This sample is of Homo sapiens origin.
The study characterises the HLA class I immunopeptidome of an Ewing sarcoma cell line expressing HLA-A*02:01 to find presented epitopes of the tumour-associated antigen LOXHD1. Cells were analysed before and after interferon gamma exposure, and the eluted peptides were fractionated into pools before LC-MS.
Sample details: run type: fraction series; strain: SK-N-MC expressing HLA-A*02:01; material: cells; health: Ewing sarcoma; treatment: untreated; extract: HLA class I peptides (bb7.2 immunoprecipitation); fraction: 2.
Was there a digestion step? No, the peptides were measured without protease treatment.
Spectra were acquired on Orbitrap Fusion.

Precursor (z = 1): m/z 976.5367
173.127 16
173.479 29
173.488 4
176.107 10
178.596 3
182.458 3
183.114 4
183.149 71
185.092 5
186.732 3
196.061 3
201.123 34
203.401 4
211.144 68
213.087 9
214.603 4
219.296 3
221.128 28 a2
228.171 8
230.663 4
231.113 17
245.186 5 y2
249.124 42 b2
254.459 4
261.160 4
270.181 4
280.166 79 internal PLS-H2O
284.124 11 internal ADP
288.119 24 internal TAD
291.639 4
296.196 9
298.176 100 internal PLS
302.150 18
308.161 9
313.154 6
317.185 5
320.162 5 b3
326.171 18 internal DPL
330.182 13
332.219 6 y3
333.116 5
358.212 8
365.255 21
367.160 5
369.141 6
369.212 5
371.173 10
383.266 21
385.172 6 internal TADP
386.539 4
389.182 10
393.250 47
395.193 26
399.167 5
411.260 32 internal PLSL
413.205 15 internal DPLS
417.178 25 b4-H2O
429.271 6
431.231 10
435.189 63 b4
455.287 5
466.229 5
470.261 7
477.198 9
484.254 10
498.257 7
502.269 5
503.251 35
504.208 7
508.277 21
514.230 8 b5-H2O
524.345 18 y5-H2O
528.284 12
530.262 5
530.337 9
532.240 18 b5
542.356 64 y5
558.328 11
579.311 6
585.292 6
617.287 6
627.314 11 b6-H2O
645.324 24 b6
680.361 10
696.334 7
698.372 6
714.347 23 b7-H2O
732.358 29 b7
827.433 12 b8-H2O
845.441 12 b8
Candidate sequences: {"FTADPLSLL": "99%"}
PTMs: none | Monoisotopic mass: 975.5277 Da | Precursor mass error: +1.8 ppm | Bond coverage: 7 of 8 | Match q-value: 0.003 | Protein: Arf-GAP with Rho-GAP domain, ANK repeat and PH domain-containing protein 1 (ARAP1, Q96P48) | Position in protein: 1439-1447 | Measured neutral mass: 975.529 Da | Order not shown by the fragments: F1-T2